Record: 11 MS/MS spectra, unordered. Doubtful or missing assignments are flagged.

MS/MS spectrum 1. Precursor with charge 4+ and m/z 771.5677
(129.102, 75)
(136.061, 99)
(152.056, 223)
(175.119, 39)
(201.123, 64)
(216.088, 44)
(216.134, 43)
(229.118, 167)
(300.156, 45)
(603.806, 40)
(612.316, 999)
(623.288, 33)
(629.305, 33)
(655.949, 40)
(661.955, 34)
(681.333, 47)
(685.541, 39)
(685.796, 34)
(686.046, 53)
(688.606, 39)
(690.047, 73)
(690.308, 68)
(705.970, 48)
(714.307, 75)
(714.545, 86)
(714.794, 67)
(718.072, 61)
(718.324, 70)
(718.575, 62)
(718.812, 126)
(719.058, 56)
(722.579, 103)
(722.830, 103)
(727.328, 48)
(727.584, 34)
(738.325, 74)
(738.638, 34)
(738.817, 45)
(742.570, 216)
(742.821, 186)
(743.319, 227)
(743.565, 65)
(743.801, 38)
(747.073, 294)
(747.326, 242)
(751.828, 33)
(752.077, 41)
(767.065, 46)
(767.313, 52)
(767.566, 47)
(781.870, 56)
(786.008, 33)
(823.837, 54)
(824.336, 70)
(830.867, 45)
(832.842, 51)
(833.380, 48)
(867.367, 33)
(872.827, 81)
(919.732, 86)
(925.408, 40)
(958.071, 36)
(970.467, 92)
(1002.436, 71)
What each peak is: no assignments
Likeliest peptide: no peptide assigned

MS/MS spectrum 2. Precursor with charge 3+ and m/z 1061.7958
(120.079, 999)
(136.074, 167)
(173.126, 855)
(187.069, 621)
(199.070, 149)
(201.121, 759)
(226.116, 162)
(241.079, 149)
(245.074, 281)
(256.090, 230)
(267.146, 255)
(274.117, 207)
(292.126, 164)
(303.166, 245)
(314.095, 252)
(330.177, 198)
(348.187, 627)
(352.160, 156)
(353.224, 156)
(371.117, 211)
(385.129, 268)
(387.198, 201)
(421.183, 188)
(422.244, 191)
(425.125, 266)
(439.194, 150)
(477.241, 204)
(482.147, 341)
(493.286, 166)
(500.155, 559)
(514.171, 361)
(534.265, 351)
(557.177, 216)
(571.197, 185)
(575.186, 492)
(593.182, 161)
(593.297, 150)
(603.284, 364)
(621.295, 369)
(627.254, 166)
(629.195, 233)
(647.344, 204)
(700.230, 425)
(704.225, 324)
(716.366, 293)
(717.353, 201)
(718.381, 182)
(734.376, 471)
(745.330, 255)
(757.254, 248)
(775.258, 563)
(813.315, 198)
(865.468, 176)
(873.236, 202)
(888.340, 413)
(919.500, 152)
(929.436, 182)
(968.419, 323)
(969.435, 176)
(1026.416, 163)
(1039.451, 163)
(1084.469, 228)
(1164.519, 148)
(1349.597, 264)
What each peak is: no assignments
Likeliest peptide: no confident match

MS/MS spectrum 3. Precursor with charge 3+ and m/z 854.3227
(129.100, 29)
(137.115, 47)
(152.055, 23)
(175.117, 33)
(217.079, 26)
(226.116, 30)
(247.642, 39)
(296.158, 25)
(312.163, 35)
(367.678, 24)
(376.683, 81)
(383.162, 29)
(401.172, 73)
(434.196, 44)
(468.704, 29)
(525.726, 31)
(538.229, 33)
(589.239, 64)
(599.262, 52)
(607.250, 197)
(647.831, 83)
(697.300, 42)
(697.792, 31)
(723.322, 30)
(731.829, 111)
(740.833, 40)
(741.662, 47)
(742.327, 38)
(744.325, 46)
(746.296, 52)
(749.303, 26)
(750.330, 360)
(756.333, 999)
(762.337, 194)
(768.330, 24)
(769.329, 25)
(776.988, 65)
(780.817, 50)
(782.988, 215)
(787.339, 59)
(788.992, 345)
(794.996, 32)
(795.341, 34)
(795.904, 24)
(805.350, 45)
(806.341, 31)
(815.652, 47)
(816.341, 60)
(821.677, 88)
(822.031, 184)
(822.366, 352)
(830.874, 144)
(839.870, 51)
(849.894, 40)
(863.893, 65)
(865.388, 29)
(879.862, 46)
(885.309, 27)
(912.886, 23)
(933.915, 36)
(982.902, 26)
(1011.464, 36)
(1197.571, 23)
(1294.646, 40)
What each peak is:
175.12 → y1
247.64 → y3^2
312.16 → y4^2
376.68 → y5^2
434.20 → y6^2
401.17 → b3
538.23 → b4
367.68 → y5-H2O^2
468.70 → y7-H3PO4^2
525.73 → y8-H3PO4^2
599.26 → y9-H3PO4^2
780.82 → y12-H3PO4^2
879.86 → y14-H3PO4^2
383.16 → b3-H2O
607.25 → b5-H3PO4
805.35 → b7-H3PO4
885.31 → b7-H2O
806.34 → b7-H3PO4 iso1
Likeliest peptide: ERDHS[Phospho]PTPS[Phospho]VFNS[Phospho]DEERYR
Estimated probability: 70%
Not ruled out: ERDHS[Phospho]PT[Phospho]PSVFNS[Phospho]DEERYR (confidence 25%)
Protein: Pre-mRNA 3'-end-processing factor FIP1 (FIP1L1, Q6UN15)

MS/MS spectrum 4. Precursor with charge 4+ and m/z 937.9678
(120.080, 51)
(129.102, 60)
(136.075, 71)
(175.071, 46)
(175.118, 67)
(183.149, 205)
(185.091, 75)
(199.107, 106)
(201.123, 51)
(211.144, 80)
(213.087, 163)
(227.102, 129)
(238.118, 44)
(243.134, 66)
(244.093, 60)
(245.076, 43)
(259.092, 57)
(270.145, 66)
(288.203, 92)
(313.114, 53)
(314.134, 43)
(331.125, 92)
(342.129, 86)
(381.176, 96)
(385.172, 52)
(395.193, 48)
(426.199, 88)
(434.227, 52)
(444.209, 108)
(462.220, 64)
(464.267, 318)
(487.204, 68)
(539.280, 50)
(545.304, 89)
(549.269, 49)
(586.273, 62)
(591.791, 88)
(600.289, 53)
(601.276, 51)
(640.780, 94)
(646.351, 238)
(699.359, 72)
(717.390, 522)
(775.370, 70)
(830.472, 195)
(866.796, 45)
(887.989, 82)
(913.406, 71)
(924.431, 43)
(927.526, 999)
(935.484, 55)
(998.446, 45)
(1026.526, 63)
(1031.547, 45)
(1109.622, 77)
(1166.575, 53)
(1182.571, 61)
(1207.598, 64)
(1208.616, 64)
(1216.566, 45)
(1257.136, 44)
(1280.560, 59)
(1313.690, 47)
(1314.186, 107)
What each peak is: no assignments
Likeliest peptide: no reliable match

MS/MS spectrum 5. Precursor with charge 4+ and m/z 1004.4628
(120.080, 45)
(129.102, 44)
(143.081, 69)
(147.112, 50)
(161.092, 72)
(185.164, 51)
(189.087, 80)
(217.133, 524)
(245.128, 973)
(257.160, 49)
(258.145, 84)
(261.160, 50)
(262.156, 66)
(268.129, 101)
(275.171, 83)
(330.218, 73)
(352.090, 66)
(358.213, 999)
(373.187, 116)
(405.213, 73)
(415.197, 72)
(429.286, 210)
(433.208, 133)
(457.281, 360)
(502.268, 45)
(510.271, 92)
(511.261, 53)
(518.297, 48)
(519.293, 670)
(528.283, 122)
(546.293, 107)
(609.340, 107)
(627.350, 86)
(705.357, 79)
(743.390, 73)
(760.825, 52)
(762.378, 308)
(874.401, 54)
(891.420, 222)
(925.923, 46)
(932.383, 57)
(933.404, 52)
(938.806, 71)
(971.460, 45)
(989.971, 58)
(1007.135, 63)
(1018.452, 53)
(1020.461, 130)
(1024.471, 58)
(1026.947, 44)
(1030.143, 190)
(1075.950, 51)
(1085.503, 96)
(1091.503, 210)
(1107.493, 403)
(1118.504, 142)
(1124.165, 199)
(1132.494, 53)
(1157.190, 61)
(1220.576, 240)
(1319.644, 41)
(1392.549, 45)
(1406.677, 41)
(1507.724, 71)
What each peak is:
147.11 → y1
275.17 → y2
519.29 → y4
705.36 → y6
762.38 → y7
891.42 → y8
1020.46 → y9
1107.49 → y10
1220.58 → y11
1319.64 → y12
1406.68 → y13
1507.72 → y14
925.92 → y17^2
989.97 → y18^2
1007.14 → y27^3
1124.17 → y30^3
1157.19 → y31^3
189.09 → b2
433.21 → b4
546.29 → b5
129.10 → y1-H2O
257.16 → y2-H2O
405.21 → y3-NH3
502.27 → y4-NH3
874.40 → y8-NH3
268.13 → b3-H2O
415.20 → b4-H2O
528.28 → b5-H2O
627.35 → b6-H2O
161.09 → a2
258.15 → a3
518.30 → a5
217.13 → internal-PF-CO
245.13 → internal-PF
261.16 → internal-FI
352.09 → internal-PSS[Phospho]
358.21 → internal-PFI
373.19 → internal-PFQ
457.28 → internal-PFIV
120.08 → imm. F
Likeliest peptide: STPFIVPSS[Phospho]PTEQEGRQDKPMDTSVLSEEGGEPFQK
Estimated probability: 70%
Not ruled out: STPFIVPS[Phospho]SPTEQEGRQDKPMDTSVLSEEGGEPFQK (confidence 20%); STPFIVPSSPT[Phospho]EQEGRQDKPMDTSVLSEEGGEPFQK (confidence 5%)
Protein: TP53-binding protein 1 (TP53BP1, Q12888)

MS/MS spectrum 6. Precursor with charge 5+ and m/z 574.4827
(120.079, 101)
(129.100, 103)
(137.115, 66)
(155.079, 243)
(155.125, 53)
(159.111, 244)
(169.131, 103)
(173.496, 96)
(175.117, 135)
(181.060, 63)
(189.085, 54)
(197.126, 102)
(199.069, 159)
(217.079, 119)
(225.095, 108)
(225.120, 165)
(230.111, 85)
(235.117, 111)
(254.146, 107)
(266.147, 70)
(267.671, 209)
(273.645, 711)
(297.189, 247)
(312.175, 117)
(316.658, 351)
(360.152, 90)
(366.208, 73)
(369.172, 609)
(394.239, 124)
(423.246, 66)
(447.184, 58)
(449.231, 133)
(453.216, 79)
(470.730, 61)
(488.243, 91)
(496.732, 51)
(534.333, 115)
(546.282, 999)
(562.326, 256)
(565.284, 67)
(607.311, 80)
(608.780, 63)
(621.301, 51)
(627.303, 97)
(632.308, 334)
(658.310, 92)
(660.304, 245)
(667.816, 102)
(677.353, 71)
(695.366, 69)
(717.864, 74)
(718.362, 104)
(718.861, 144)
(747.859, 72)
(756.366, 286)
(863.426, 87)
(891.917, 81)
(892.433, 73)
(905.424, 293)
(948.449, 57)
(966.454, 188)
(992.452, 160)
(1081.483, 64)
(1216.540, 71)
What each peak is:
175.12 → y1
312.18 → y2
449.23 → y3
225.12 → y3^2
546.28 → y4
273.65 → y4^2
905.42 → y7
453.22 → y7^2
992.45 → y8
496.73 → y8^2
1216.54 → y10
608.78 → y10^2
658.31 → y11^2
756.37 → y13^2
863.43 → y15^2
891.92 → y16^2
627.30 → y17^3
217.08 → b2
747.86 → y13-NH3^2
199.07 → b2-H2O
695.37 → b7-H3PO4
189.09 → a2
155.08 → internal-PG
169.13 → internal-PV-CO
197.13 → internal-PV
225.10 → internal-SH
235.12 → internal-PH
254.15 → internal-VPG
297.19 → internal-PAK
360.15 → internal-PFD
369.17 → internal-PGVD
447.18 → internal-SPFD
565.28 → internal-PVPGVD
607.31 → internal-PVVSHS
660.30 → internal-PAKS[Phospho]PV
120.08 → imm. F
892.43 → y16^2 iso1
Likeliest peptide: ESIPAKS[Phospho]PVPGVDPVVSHSPFDPHHR
Estimated probability: 90%
Not ruled out: ES[Phospho]IPAKSPVPGVDPVVSHSPFDPHHR (confidence 5%)
Protein: Nuclear receptor corepressor 1 (NCOR1, O75376)

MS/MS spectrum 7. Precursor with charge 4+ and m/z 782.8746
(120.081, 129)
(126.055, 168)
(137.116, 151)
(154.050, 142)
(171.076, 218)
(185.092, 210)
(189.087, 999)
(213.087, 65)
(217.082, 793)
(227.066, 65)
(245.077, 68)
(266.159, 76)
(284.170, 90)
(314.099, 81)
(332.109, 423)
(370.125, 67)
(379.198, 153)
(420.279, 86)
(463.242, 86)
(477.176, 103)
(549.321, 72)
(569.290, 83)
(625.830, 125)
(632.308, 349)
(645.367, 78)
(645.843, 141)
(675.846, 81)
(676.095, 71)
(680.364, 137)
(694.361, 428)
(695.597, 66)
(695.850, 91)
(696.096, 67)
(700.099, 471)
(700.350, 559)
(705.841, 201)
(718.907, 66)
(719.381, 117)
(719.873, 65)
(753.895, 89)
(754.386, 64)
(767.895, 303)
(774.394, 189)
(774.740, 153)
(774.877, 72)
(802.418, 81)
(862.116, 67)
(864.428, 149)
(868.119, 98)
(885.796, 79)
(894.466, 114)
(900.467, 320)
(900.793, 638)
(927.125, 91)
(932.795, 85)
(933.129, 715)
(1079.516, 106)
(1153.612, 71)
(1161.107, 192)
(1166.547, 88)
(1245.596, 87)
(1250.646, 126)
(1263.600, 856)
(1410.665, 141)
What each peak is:
284.17 → y2
420.28 → y3
549.32 → y4
864.43 → y7
1079.52 → y9
1166.55 → y10
1263.60 → y11
632.31 → y11^2
1410.67 → y12
705.84 → y12^2
1161.11 → y20^2
933.13 → y24^3
700.10 → y24^4
217.08 → b2
332.11 → b3
137.12 → y1-H2O
266.16 → y2-H2O
1245.60 → y11-H2O
314.10 → b3-H2O
189.09 → a2
185.09 → internal-PS
213.09 → internal-DP
227.07 → internal-ED-H2O
245.08 → internal-ED
477.18 → internal-PPTT[Phospho]
120.08 → imm. F
700.35 → y24^4 iso1
Likeliest peptide: SEDPPTT[Phospho]PIR[Label:13C(6)15N(4)]GNLLHFPSSQGEEEK[Label:13C(6)15N(2)]EK[Label:13C(6)15N(2)]
Estimated probability: 80%
Not ruled out: SEDPPT[Phospho]TPIR[Label:13C(6)15N(4)]GNLLHFPSSQGEEEK[Label:13C(6)15N(2)]EK[Label:13C(6)15N(2)] (confidence 15%)
Protein: TP53-binding protein 1 (TP53BP1, Q12888)

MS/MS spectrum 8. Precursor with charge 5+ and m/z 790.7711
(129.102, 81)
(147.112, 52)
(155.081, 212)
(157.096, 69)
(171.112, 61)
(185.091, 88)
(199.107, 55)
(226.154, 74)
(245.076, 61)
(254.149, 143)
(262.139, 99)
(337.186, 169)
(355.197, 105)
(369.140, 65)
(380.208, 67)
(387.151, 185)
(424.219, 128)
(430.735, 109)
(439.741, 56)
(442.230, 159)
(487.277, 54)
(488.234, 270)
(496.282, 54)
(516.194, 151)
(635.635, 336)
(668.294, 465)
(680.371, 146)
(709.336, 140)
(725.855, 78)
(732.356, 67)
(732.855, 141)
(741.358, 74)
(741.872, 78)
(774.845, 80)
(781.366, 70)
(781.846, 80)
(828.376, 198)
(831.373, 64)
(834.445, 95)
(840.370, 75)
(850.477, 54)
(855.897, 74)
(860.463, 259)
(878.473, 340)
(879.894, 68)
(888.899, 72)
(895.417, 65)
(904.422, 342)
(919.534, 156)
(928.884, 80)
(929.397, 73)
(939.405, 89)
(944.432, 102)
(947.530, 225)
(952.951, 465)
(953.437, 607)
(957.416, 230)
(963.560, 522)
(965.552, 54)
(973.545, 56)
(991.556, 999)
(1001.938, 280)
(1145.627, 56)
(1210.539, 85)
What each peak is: no assignments
Likeliest peptide: no peptide assigned

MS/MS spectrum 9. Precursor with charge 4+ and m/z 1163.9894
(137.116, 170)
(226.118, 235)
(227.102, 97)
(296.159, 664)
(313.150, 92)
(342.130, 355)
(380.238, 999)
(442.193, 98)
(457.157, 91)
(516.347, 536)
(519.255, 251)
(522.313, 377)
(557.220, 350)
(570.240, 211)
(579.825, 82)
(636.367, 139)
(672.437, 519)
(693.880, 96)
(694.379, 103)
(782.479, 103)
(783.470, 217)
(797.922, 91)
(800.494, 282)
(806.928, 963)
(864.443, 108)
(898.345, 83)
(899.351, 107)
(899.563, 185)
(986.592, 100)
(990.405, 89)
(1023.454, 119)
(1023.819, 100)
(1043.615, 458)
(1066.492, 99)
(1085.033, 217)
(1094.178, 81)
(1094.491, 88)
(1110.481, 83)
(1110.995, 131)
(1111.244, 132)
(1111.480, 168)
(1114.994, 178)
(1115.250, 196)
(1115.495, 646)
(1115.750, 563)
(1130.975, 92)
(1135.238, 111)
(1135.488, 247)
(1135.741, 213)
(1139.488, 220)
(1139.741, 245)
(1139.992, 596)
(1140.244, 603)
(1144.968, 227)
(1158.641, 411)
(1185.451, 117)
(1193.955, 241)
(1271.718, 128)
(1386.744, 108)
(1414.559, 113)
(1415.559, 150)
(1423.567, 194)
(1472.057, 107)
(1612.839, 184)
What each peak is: no assignments
Likeliest peptide: none found

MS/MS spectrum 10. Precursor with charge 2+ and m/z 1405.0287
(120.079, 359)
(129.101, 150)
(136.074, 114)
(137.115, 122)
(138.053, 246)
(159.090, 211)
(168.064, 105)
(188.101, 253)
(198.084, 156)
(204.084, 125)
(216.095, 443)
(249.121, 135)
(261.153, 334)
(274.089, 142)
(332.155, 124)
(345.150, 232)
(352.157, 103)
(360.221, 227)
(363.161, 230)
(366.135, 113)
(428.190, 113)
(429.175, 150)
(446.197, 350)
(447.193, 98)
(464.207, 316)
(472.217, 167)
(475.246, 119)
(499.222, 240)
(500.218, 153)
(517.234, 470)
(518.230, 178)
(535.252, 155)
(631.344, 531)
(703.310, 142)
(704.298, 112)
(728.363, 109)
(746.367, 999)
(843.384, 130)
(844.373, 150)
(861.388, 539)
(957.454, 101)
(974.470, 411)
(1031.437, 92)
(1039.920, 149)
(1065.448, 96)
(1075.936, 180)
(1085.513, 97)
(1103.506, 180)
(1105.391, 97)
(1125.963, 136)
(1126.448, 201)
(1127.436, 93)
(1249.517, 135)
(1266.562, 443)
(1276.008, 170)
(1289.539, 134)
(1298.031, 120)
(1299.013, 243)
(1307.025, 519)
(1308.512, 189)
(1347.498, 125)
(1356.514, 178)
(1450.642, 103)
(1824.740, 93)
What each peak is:
261.15 → y2
360.22 → y3
475.25 → y4
631.34 → y5
746.37 → y6
861.39 → y7
974.47 → y8
1103.51 → y9
1266.56 → y10
216.10 → b2
363.16 → b3
464.21 → b4
535.25 → b5
129.10 → y1-H2O
728.36 → y6-H2O
843.38 → y7-H2O
844.37 → y7-NH3
957.45 → y8-NH3
1085.51 → y9-H2O
1450.64 → y12-H3PO4
1299.01 → y21-H3PO4^2
198.08 → b2-H2O
345.15 → b3-H2O
446.20 → b4-H2O
447.19 → b4-NH3
517.23 → b5-H2O
518.23 → b5-NH3
703.31 → b6-H2O
704.30 → b6-NH3
188.10 → a2
249.12 → internal-TF
120.08 → imm. F
136.07 → imm. Y
159.09 → imm. W
Likeliest peptide: NTFTAWS[Phospho]DEES[Phospho]DYEIDDRDVNK
Estimated probability: 99%
Protein: La-related protein 1 (LARP1, Q6PKG0)

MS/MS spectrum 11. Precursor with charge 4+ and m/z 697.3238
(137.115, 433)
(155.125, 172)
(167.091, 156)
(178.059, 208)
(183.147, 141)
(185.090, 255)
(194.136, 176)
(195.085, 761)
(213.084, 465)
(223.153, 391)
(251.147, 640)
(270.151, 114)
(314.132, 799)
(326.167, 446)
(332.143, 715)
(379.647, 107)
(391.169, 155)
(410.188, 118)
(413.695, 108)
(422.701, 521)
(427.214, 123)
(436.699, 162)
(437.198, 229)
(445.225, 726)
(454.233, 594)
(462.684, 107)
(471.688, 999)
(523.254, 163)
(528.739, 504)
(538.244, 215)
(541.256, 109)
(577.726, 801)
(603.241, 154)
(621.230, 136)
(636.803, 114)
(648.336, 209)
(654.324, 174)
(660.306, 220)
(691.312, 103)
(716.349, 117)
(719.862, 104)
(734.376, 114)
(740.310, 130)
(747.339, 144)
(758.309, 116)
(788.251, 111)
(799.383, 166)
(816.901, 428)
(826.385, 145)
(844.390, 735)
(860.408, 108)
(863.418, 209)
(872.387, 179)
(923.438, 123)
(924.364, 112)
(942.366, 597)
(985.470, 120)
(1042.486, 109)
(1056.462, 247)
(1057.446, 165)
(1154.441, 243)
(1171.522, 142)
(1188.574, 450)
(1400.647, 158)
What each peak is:
155.13 → y1
270.15 → y2
454.23 → y4
621.23 → y5
379.65 → y6^2
942.37 → y8
471.69 → y8^2
1154.44 → y10
577.73 → y10^2
740.31 → y13^2
1171.52 → y21^2
195.09 → b2
332.14 → b3
445.23 → b4
872.39 → b8
436.70 → b8^2
985.47 → b9
1042.49 → b10
654.32 → b12^2
816.90 → b15^2
137.12 → y1-H2O
523.25 → y5-H3PO4
660.31 → y6-H3PO4
747.34 → y7-H3PO4
844.39 → y8-H3PO4
924.36 → y8-H2O
422.70 → y8-H3PO4^2
462.68 → y8-H2O^2
1056.46 → y10-H3PO4
528.74 → y10-H3PO4^2
691.31 → y13-H3PO4^2
314.13 → b3-H2O
427.21 → b4-H2O
167.09 → a2
185.09 → internal-PS
194.14 → internal-GK[Label:13C(6)15N(2)]
213.08 → internal-DP
223.15 → internal-HL-CO
251.15 → internal-HL
326.17 → internal-PLD
538.24 → internal-PLDPD
541.26 → internal-PSENL
Likeliest peptide: GHHLPSENLGK[Label:13C(6)15N(2)]EPLDPDPSHS[Phospho]PSDK[Label:13C(6)15N(2)]
Estimated probability: 95%
Protein: Torsin-1A-interacting protein 2 (TOR1AIP2, Q8NFQ8)

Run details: Source organism: Homo sapiens. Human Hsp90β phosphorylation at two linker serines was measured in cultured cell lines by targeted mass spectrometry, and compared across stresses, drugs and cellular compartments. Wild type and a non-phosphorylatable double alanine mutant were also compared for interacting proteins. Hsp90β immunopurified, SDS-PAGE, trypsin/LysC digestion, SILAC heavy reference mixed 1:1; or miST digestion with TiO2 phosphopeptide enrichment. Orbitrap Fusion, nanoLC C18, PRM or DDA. Spectra were acquired on Orbitrap Fusion.